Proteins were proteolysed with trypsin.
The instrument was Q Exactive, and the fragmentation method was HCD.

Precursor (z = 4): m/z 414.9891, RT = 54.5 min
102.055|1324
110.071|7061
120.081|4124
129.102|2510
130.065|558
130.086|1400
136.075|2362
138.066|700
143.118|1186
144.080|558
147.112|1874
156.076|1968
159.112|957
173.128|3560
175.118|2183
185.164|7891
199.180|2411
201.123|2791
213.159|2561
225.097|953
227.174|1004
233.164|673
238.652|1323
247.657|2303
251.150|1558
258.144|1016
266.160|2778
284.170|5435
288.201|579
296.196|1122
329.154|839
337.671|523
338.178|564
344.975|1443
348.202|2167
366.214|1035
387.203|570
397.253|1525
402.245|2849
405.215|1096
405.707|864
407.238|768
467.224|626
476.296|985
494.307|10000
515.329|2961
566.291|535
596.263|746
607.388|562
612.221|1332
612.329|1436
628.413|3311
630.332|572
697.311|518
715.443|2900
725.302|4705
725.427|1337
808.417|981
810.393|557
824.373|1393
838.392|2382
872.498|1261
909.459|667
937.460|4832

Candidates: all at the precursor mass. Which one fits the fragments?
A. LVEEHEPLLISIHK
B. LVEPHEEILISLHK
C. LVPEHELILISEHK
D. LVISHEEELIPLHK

Answer: D

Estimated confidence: very strong
Matched peaks: 102.055 E immonium; 110.071 H immonium; 129.102 y1-H2O; 130.086 y1-NH3; 147.112 y1; 185.164 a2; 213.159 b2; 247.657 y4++; 266.160 y2-H2O; 284.170 y2; 348.202 int(PLH); 397.253 y3; 467.224 int(ISHE); 476.296 y4-H2O; 494.307 y4; 607.388 y5; 808.417 b7; 909.459 a8; 937.460 b8